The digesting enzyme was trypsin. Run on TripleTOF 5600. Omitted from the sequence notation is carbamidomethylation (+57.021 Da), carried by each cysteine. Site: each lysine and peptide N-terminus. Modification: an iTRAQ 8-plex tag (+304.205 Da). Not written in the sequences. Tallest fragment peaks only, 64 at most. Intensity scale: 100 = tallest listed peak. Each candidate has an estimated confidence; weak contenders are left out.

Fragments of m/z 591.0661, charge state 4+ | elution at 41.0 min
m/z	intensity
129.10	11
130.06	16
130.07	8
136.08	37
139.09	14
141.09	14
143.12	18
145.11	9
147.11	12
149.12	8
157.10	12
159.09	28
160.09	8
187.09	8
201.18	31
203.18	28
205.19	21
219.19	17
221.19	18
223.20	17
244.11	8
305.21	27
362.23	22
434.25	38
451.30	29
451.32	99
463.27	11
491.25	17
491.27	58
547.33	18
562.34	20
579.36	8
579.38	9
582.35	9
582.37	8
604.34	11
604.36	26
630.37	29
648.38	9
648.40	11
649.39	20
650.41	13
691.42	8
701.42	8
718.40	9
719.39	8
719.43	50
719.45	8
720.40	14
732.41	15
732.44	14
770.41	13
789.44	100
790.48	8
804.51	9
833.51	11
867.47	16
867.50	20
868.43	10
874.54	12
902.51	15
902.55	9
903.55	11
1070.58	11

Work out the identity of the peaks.
ion	m/z
y1	451.32
y2	579.38
y3	650.41
y5	867.47
b1	362.23
b2	491.27
b3	604.36
b4	732.41
b5	789.44
y2-NH3	562.34
a2	463.27
immonium Y	136.08
immonium W	159.09
tag ion	305.21

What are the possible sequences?
GELQGIVSWGYGCAQK (99%)

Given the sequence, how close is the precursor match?
The mass error is -2.3 ppm, as the calculated m/z is 591.0675.

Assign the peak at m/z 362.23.
The m/z 362.23 peak is b1, meaning the first residue (G), charge 1+.

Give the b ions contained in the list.
b1, b2, b3, b4 and b5.